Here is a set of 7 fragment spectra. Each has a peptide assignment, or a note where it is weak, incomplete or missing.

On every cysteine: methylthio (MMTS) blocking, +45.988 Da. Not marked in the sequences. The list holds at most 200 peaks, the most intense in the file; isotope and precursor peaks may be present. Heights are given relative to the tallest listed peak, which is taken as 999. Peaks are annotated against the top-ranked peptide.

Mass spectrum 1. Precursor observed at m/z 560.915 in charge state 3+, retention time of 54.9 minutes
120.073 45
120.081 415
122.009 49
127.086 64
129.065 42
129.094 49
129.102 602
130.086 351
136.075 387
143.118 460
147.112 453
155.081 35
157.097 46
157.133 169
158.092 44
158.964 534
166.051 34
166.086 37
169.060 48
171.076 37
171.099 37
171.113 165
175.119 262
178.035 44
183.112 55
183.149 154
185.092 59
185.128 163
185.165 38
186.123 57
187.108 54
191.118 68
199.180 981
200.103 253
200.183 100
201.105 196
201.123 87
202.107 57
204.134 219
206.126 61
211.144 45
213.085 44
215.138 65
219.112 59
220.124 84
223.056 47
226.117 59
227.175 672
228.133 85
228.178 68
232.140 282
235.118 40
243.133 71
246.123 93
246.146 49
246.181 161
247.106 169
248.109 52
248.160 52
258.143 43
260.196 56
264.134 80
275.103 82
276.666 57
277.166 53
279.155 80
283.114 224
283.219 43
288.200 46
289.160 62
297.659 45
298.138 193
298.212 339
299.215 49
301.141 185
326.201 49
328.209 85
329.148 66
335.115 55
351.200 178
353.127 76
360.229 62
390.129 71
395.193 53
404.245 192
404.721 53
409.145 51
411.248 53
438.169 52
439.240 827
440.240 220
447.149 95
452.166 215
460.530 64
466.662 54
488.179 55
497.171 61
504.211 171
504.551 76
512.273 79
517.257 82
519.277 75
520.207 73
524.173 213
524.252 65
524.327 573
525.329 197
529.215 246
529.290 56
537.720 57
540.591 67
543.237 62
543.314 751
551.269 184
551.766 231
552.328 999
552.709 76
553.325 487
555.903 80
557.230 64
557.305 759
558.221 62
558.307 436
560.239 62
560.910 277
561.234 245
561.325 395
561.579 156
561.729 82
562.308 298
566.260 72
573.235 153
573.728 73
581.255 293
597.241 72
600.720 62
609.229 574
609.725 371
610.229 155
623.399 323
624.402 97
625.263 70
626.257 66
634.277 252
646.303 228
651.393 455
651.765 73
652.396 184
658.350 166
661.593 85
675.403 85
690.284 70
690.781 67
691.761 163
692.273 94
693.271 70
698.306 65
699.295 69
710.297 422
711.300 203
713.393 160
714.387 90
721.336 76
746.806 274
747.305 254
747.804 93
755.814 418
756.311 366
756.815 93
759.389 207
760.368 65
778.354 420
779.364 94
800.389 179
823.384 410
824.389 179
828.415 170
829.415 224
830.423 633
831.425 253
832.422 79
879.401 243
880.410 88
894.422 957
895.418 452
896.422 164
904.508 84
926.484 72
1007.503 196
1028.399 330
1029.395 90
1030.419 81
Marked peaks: 147.112 = y1 +K, 204.134 = y2 +G, 351.200 = y3 +F, 634.277 = y11++, 698.306 = y12++ +Q, 755.814 = y13++ +D, 504.211 = y13+++, 171.113 = b2 +AV, 452.166 = b8++, 609.229 = b11++ +AQD, 129.102 = y1-H2O, 130.086 = y1-NH3, 186.123 = y2-H2O, 187.108 = y2-NH3, 557.230 = y10-NH3++, 625.263 = y11-H2O++, 746.806 = y13-H2O++, 143.118 = a2, 258.143 = a3, 560.910 = parent+++, 120.081 = imm(F), 609.725 = b11++ 13C, 610.229 = b11++ 13C2, 747.305 = y13-H2O++ 13C, 747.804 = y13-H2O++ 13C2, 756.311 = y13++ 13C, 756.815 = y13++ 13C2
Proposed peptide: AVDQHNAEAQDIFGK, carrying a calcium ion in place of two protons (+37.947 Da) at an undetermined site
Conf.: probable, 90%

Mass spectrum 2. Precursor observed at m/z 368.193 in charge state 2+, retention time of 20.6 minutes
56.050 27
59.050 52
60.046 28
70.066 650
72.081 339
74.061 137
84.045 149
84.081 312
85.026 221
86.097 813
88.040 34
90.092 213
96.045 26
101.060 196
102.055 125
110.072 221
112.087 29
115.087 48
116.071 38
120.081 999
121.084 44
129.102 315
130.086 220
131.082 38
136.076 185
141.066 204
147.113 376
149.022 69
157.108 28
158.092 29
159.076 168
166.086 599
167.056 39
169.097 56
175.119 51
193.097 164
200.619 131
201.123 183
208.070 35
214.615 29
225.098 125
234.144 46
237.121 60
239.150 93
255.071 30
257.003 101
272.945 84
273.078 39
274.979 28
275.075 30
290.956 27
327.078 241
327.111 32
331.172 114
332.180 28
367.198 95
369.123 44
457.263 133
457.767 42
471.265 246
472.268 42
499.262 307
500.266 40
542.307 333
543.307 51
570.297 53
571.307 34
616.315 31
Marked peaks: no assignments
Proposed peptide: unassigned

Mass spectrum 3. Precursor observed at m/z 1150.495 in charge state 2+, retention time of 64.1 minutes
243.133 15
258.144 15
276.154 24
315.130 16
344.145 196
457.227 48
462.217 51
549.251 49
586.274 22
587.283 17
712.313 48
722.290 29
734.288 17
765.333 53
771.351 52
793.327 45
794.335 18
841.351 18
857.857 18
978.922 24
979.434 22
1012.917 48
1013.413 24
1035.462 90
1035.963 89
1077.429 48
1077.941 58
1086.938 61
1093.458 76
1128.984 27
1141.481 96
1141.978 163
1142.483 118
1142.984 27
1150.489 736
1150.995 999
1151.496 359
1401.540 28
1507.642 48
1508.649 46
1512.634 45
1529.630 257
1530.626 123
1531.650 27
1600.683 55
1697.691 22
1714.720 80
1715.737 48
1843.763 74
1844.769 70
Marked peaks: 276.154 = y2 +EK, 462.217 = y4 +GE, 549.251 = y5 +S, 712.313 = y6 +Y, 841.351 = y7 +E, 1529.630 = y13, 1600.683 = y14 +A, 1714.720 = y15 +N, 857.857 = y15++, 1843.763 = y16 +E, 978.922 = y17++ +I, 1035.462 = y18++ +I, 344.145 = b3 +DDI, 457.227 = b4 +I, 586.274 = b5 +E, 771.351 = b7 +NA, 1012.917 = b18++, 1077.429 = b19++ +E, 258.144 = y2-H2O, 1697.691 = y15-NH3, 1141.481 = parent-H2O++, 1141.978 = parent-NH3++, 1150.489 = parent++, 243.133 = int. IE, 315.130 = int. ENA, 587.283 = b5 13C, 1013.413 = b18++ 13C, 1035.963 = y18++ 13C, 1142.483 = parent-NH3++ 13C, 1142.984 = parent-NH3++ 13C2, 1150.995 = parent++ 13C, 1151.496 = parent++ 13C2, 1530.626 = y13 13C, 1715.737 = y15 13C, 1844.769 = y16 13C
Proposed peptide: DDIIENAPTTHTEEYSGEEK with a sodium ion in place of a proton (+21.982 Da); the site is not settled
Conf.: probable, 90%

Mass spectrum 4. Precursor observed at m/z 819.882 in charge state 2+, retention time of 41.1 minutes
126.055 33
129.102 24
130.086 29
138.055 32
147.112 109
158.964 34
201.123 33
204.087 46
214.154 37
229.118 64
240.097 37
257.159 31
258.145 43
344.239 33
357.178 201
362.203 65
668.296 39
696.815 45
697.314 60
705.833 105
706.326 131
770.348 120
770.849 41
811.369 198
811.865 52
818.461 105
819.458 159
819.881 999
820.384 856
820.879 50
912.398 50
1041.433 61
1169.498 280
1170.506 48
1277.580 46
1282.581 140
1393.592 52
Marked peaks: 147.112 = y1 +K, 362.203 = y3 +SQ, 912.398 = y8, 1041.433 = y9 +E, 1169.498 = y11 +GA, 1282.581 = y12 +L, 705.833 = y13++ +Q, 770.348 = y14++ +E, 229.118 = b2 +VE, 357.178 = b3 +Q, 1277.580 = b12, 129.102 = y1-H2O, 130.086 = y1-NH3, 257.159 = y2-H2O, 258.145 = y2-NH3, 1393.592 = y13-NH3, 696.815 = y13-H2O++, 697.314 = y13-NH3++, 201.123 = a2, 811.369 = parent-NH3++, 819.881 = parent++, 770.849 = y14++ 13C, 811.865 = parent-NH3++ 13C, 820.384 = parent++ 13C, 820.879 = parent++ 13C2, 1170.506 = y11 13C
Proposed peptide: VEQLGAEGNVEESQK with a sodium ion in place of a proton (+21.982 Da); the site is not settled
Conf.: probable, 90%

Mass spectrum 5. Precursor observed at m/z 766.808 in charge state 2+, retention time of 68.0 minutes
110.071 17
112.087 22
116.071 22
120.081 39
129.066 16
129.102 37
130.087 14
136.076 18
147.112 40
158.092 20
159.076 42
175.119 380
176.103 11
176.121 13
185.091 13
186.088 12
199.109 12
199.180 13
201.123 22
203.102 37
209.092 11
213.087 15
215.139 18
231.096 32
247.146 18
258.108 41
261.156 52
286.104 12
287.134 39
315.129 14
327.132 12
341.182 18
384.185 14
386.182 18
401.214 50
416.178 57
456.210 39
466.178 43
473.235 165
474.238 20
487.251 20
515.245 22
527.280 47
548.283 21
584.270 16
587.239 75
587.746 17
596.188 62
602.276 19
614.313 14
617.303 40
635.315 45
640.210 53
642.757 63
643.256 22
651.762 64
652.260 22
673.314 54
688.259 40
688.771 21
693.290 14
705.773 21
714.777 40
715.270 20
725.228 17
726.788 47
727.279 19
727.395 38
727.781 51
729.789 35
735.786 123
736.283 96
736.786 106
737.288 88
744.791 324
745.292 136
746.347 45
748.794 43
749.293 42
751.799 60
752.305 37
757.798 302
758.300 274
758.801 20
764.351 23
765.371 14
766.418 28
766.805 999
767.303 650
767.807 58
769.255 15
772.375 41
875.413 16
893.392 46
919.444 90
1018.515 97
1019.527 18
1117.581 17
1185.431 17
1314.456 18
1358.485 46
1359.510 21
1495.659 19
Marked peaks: 175.119 = y1 +R, 401.214 = y3 +PE, 548.283 = y4 +F, 635.315 = y5 +S, 764.351 = y6 +E, 893.392 = y7 +E, 651.762 = y10++ +E(ca)LE, 231.096 = b2 +TE, 640.210 = b5 +E(ca)LE, 769.255 = b6 +E, 1358.485 = b11, 158.092 = y1-NH3, 287.134 = y2-NH3, 384.185 = y3-NH3, 617.303 = y5-H2O, 746.347 = y6-H2O, 642.757 = y10-H2O++, 213.087 = b2-H2O, 203.102 = a2, 757.798 = parent-H2O++, 766.805 = parent++, 112.087 = imm(R-NH3), 120.081 = imm(F), 176.121 = y1 13C, 643.256 = y10-H2O++ 13C, 652.260 = y10++ 13C, 758.300 = parent-H2O++ 13C, 758.801 = parent-H2O++ 13C2, 767.303 = parent++ 13C, 767.807 = parent++ 13C2
Proposed peptide: TEELEEESFPER with a calcium ion in place of two protons (+37.947 Da) (unlocalised)
Conf.: probable, 90%

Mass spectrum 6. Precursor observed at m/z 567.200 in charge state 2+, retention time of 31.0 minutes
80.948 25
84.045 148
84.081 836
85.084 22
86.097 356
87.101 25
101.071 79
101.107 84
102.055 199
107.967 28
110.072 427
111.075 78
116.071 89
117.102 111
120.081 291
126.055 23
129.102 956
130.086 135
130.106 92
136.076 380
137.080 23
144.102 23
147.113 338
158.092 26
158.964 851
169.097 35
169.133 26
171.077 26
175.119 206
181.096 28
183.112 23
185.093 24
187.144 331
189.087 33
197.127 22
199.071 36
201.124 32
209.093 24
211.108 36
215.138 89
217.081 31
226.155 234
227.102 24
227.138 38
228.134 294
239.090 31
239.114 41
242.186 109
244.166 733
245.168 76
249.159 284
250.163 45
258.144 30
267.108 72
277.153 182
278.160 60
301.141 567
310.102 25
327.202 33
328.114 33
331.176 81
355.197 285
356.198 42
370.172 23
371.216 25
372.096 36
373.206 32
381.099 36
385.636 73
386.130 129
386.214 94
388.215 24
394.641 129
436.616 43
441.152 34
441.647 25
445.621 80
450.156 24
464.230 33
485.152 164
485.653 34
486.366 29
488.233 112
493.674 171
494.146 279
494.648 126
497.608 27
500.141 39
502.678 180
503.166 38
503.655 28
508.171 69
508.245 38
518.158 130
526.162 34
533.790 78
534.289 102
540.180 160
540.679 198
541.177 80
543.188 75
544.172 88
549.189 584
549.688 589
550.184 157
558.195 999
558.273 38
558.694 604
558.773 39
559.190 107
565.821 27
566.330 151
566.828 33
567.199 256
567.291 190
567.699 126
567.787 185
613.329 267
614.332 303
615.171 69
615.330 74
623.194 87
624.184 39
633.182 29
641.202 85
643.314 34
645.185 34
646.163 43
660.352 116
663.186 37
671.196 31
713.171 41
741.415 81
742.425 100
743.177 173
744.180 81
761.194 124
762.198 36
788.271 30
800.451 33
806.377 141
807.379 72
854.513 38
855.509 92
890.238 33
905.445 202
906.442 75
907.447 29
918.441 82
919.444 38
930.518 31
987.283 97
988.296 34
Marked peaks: 147.113 = y1 +K, 244.166 = y2 +P, 373.206 = y3 +E, 488.233 = y4 +D, 641.202 = y5 +D(ca), 788.271 = y6 +F, 394.641 = y6++, 502.678 = y8++ +SE, 217.081 = b2 +ES, 646.163 = b5 +EFD(ca), 761.194 = b6 +D, 890.238 = b7 +E, 987.283 = b8 +P, 129.102 = y1-H2O, 130.086 = y1-NH3, 226.155 = y2-H2O, 227.138 = y2-NH3, 355.197 = y3-H2O, 623.194 = y5-H2O, 624.184 = y5-NH3, 385.636 = y6-H2O++, 386.130 = y6-NH3++, 450.156 = y7-H2O++, 493.674 = y8-H2O++, 199.071 = b2-H2O, 328.114 = b3-H2O, 743.177 = b6-H2O, 102.055 = a1, 189.087 = a2, 558.195 = parent-H2O++, 567.199 = parent++, 84.045 = imm(E-H2O), 84.081 = imm(K-NH3), 101.107 = imm(K), 120.081 = imm(F), 85.084 = imm(K-NH3) 13C, 130.106 = y1-H2O 13C, 245.168 = y2 13C, 356.198 = y3-H2O 13C, 558.694 = parent-H2O++ 13C, 567.699 = parent++ 13C, 744.180 = b6-H2O 13C, 762.198 = b6 13C
Proposed peptide: ESEFDDEPK, carrying a calcium ion in place of two protons (+37.947 Da) at an undetermined site
Conf.: probable, 90%

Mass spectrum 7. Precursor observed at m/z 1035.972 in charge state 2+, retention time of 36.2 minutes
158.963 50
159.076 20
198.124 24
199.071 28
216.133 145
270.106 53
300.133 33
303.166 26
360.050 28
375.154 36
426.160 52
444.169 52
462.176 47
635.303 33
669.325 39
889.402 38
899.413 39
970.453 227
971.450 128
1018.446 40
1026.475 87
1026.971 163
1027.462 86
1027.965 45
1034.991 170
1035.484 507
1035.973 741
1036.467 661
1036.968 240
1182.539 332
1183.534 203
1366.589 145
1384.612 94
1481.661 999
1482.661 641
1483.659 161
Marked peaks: 635.303 = y7, 899.413 = y9 +TY, 970.453 = y10 +A, 1182.539 = y12 +PD, 1384.612 = y13 +W(ox), 1481.661 = y14 +P, 159.076 = b2 +AS, 375.154 = b4 +ES, 462.176 = b5 +S, 889.402 = b8 +KPW(ox), 1366.589 = y13-H2O, 270.106 = b3-H2O, 444.169 = b5-H2O, 669.325 = b7-H2O, 1026.971 = parent-H2O++, 1035.973 = parent++, 198.124 = int. SK-H2O, 216.133 = int. SK, 300.133 = int. PW(ox), 303.166 = int. SSK, 971.450 = y10 13C, 1036.467 = parent++ 13C, 1036.968 = parent++ 13C2, 1183.534 = y12 13C, 1482.661 = y14 13C, 1483.659 = y14 13C2
Proposed peptide: ASESSKPW(ox)PDATYGTGSASR
Conf.: possible, 40%

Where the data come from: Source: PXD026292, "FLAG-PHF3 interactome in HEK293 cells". Sampled organism(s): Homo sapiens. Sample conditions: strain: HEK293T; material: cells (anti-FLAG immunoprecipitate); treatment: empty vector control; time: 48 h after transfection; extract: glycine eluate, trypsin digest. The proteins had been digested by trypsin. Acquisition: HCD on Q Exactive.